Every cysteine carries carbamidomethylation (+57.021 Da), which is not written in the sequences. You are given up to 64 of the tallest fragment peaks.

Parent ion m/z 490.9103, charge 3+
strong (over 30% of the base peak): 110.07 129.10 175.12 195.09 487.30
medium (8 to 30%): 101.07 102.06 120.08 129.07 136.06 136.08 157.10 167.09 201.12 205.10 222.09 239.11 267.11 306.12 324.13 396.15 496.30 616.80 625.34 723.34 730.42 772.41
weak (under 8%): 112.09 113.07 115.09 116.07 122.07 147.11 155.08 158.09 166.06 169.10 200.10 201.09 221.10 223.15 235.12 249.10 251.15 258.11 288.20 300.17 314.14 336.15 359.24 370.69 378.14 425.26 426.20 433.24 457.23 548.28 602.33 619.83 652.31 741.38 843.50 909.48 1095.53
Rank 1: THHGEHFEAHIR
Assignment confidence: fairly high, 90%
Elemental formula: C64H91N23O18
Calculated monoisotopic mass: 1469.6912 Da
Explained intensity: 42%
Bond coverage: 10 of 11
Precursor neutral mass: 1469.709 Da
Stretches of unproven order: G4-E5
Fragment ions:
ion	m/z
y1 +R	175.12
y2 +I	288.20
y3 +H	425.26
y4 +A	496.30
y5 +E	625.34
y6 +F	772.41
y7 +H	909.48
y9 +GE	1095.53
y9(2+)	548.28
y10(2+) +H	616.80
y11(3+) +H	457.23
b2 +TH	239.11
y1-NH3	158.09
b2-H2O	221.10
internal HGE-H2O	306.12
internal HGE	324.13
immonium E	102.06
immonium H	110.07
immonium R-NH3	112.09
immonium F	120.08

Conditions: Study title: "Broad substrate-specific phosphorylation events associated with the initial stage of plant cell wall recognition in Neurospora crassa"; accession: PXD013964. The biological material was derived from Neurospora crassa. Experimental condition: strain: FGSC 2489; genotype: wild type; medium: Vogel's salts, pre-grown on 2% sucrose; treatment: D-galacturonic acid + L-rhamnose; dose: 1 mM each; time: 2 minute. The protease here was trypsin. Data were collected on Q Exactive.